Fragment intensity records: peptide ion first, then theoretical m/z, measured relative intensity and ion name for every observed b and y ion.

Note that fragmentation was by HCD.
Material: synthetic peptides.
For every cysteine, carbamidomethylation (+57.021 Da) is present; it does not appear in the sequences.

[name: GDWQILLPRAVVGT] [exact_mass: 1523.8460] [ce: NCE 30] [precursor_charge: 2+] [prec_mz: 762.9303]
(120.066,5) [y1]
(177.087,4) [y2]
(276.155,3) [y3]
(487.194,4) [b4]
(540.303,4) [b9²⁺]
(575.822,14) [b10²⁺]
(600.278,15) [b5]
(602.362,5) [y6]
(625.356,5) [b11²⁺]
(699.415,100) [y7]
(713.362,17) [b6]
(734.420,3) [y13²⁺]
(812.499,46) [y8]
(826.446,10) [b7]
(925.583,50) [y9]
(1079.600,3) [b9]
(1150.637,4) [b10]
(1249.705,10) [b11]
(1348.774,4) [b12]
(1405.795,2) [b13]

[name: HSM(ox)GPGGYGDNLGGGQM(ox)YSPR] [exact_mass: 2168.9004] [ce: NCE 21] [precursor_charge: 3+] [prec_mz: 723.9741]
(175.119,2) [y1]
(225.098,1) [b2]
(272.172,34) [y2]
(335.155,2) [y5²⁺]
(359.204,26) [y3]
(372.134,2) [b3]
(399.184,3) [y6²⁺]
(402.161,2) [b8²⁺]
(427.695,7) [y7²⁺]
(429.155,2) [b4]
(430.671,2) [b9²⁺]
(456.206,14) [y8²⁺]
(484.716,34) [y9²⁺]
(488.185,5) [b10²⁺]
(522.267,13) [y4]
(526.208,1) [b5]
(541.258,15) [y10²⁺]
(545.206,24) [b11²⁺]
(583.229,4) [b6]
(598.280,7) [y11²⁺]
(601.748,100) [b12²⁺]
(630.259,17) [b13²⁺]
(640.251,9) [b7]
(655.793,2) [y12²⁺]
(658.770,6) [b14²⁺]
(669.302,13) [y5]
(684.304,5) [y13²⁺]
(687.281,5) [b15²⁺]
(751.310,5) [b16²⁺]
(797.361,7) [y6]
(803.314,16) [b8]
(824.828,13) [b17²⁺]
(854.383,11) [y7]
(860.336,5) [b9]
(871.384,2) [y17²⁺]
(899.894,1) [y18²⁺]
(906.359,7) [b18²⁺]
(911.404,27) [y8]
(949.875,8) [b19²⁺]
(968.425,99) [y9]
(975.362,8) [b10]
(1081.510,5) [y10]
(1089.405,26) [b11]
(1195.552,2) [y11]
(1202.490,16) [b12]
(1259.511,6) [b13]
(1316.532,3) [b14]
(1501.612,1) [b16]

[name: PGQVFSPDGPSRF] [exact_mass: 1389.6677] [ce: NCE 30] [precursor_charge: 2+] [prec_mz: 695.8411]
(155.081,4) [b2]
(166.086,5) [y1]
(283.140,100) [b3]
(382.208,50) [b4]
(388.190,4) [y7²⁺]
(431.706,3) [y8²⁺]
(506.272,6) [y4]
(529.277,16) [b5]
(563.294,61) [y5]
(616.309,11) [b6]
(678.321,4) [y6]
(775.373,66) [y7]
(828.389,8) [b8]
(862.405,68) [y8]
(1009.474,100) [y9]
(1108.542,31) [y10]
(1236.601,4) [y11]
(1293.622,16) [y12]

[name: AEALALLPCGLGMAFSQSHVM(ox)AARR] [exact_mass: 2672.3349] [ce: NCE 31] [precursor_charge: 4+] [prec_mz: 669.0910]
(175.119,10) [y1]
(201.087,39) [b2]
(272.124,40) [b3]
(385.208,13) [b4]
(435.888,2) [y11³⁺]
(456.245,20) [b5]
(459.567,2) [y12³⁺]
(472.248,3) [y8²⁺]
(536.277,3) [y9²⁺]
(569.329,26) [b6]
(579.793,8) [y10²⁺]
(632.299,5) [y17³⁺]
(653.328,20) [y11²⁺]
(664.650,100) [y18³⁺]
(682.413,10) [b7]
(688.846,28) [y12²⁺]
(702.345,19) [y19³⁺]
(754.366,13) [y13²⁺]
(782.877,54) [y14²⁺]
(839.419,8) [y15²⁺]
(856.457,1) [y7]
(867.930,33) [y16²⁺]
(947.945,23) [y17²⁺]
(996.472,56) [y18²⁺]
(1053.014,3) [y19²⁺]
(1145.074,1) [y21²⁺]
(1166.624,1) [b12]

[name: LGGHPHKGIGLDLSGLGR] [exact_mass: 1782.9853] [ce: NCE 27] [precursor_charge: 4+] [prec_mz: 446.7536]
(171.113,5) [b2]
(173.116,2) [y3²⁺]
(175.119,5) [y1]
(201.627,2) [y4²⁺]
(228.134,2) [b3]
(232.140,24) [y2]
(243.138,1) [b7³⁺]
(245.143,11) [y5²⁺]
(301.685,2) [y6²⁺]
(345.224,17) [y3]
(365.193,13) [b4]
(394.884,9) [b12³⁺]
(402.246,73) [y4]
(432.579,3) [b13³⁺]
(449.256,4) [b9²⁺]
(461.589,3) [b14³⁺]
(477.767,5) [b10²⁺]
(489.278,80) [y5]
(519.627,1) [y15³⁺]
(534.309,6) [b11²⁺]
(557.641,8) [y17³⁺]
(591.823,100) [b12²⁺]
(599.305,5) [b6]
(602.362,6) [y6]
(648.365,25) [b13²⁺]
(691.881,2) [b14²⁺]
(710.407,3) [y14²⁺]
(717.389,2) [y7]
(720.391,7) [b15²⁺]
(727.400,2) [b7]
(784.421,2) [b8]

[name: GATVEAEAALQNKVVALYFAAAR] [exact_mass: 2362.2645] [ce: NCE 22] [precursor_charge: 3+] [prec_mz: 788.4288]
(230.114,6) [b3]
(246.156,11) [y2]
(317.193,17) [y3]
(329.182,11) [b4]
(388.230,22) [y4]
(458.225,6) [b5]
(491.279,6) [y9²⁺]
(529.262,6) [b6]
(535.299,56) [y5]
(642.333,50) [b13²⁺]
(658.304,6) [b7]
(691.867,50) [b14²⁺]
(698.362,100) [y6]
(729.341,11) [b8]
(741.402,39) [b15²⁺]
(776.920,67) [b16²⁺]
(782.454,44) [y14²⁺]
(800.378,11) [b9]
(811.446,44) [y7]
(817.972,17) [y15²⁺]
(833.462,33) [b17²⁺]
(853.491,17) [y16²⁺]
(882.483,67) [y8]
(913.463,11) [b10]
(914.994,11) [b18²⁺]
(918.012,22) [y17²⁺]
(953.531,28) [y18²⁺]
(981.552,50) [y9]
(1018.052,56) [y19²⁺]
(1067.586,11) [y20²⁺]
(1118.110,6) [y21²⁺]
(1382.727,6) [b14]

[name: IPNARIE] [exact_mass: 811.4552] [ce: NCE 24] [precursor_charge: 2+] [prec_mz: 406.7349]
(211.144,3) [b2]
(350.193,100) [y6²⁺]
(488.283,3) [y4]
(602.326,16) [y5]
(699.378,26) [y6]

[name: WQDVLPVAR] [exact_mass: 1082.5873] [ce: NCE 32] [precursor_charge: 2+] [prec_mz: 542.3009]
(175.119,8) [y1]
(221.642,2) [y4²⁺]
(246.156,2) [y2]
(315.145,17) [b2]
(345.224,1) [y3]
(430.172,10) [b3]
(442.277,54) [y4]
(529.241,3) [b4]
(555.361,29) [y5]
(654.430,28) [y6]
(769.457,100) [y7]
(897.515,22) [y8]

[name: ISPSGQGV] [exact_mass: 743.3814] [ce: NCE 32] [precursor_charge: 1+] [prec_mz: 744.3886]
(201.123,1) [b2]
(303.166,5) [y3]
(360.188,4) [y4]
(385.208,1) [b4]
(442.230,2) [b5]
(447.220,4) [y5]
(544.273,100) [y6]
(570.288,6) [b6]
(627.310,3) [b7]
(631.305,13) [y7]

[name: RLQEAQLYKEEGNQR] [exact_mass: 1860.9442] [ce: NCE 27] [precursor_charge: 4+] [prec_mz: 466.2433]
(175.119,2) [y1]
(199.629,5) [b3²⁺]
(264.150,15) [b4²⁺]
(270.192,21) [b2]
(299.669,12) [b5²⁺]
(303.178,4) [y2]
(341.833,1) [y8³⁺]
(363.698,3) [b6²⁺]
(379.528,3) [y9³⁺]
(398.251,40) [b3]
(417.220,4) [y3]
(420.240,2) [b7²⁺]
(422.214,5) [y10³⁺]
(430.715,28) [y7²⁺]
(474.242,15) [y4]
(512.246,67) [y8²⁺]
(527.294,100) [b4]
(563.285,2) [b14³⁺]
(568.788,95) [y9²⁺]
(569.288,55) [y14³⁺]
(598.331,39) [b5]
(603.284,14) [y5]
(632.818,57) [y10²⁺]
(668.336,12) [y11²⁺]
(726.389,23) [b6]
(732.327,30) [y6]
(732.857,4) [y12²⁺]
(839.473,1) [b7]
(860.422,10) [y7]
(1023.485,5) [y8]

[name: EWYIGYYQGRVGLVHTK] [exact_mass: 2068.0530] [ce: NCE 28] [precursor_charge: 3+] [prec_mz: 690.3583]
(248.160,4) [y2]
(316.129,14) [b2]
(385.219,5) [y3]
(479.193,7) [b3]
(483.796,2) [y9²⁺]
(484.288,3) [y4]
(547.825,3) [y10²⁺]
(629.357,13) [y11²⁺]
(710.888,11) [y12²⁺]
(739.399,100) [y13²⁺]
(795.941,39) [y14²⁺]
(877.473,38) [y15²⁺]